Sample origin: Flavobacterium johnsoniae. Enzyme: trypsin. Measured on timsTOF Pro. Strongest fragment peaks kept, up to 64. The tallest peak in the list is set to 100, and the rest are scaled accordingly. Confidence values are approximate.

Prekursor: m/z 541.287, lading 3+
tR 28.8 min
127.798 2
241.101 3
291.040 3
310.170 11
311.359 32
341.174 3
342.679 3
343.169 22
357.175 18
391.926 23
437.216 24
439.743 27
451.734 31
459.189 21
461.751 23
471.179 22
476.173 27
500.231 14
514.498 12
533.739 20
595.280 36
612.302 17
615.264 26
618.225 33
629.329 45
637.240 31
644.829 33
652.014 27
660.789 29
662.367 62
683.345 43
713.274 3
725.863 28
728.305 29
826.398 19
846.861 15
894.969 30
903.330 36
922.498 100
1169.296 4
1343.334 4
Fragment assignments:
y12^3+: 437.22
y8^2+: 461.75
b6-NH3: 612.30
b6: 629.33
y6: 662.37
b7-NH3: 683.35
y8: 922.50
Peptide matches: {"IKADNSAPYDVLTSK": "60%", "something else": "40%"}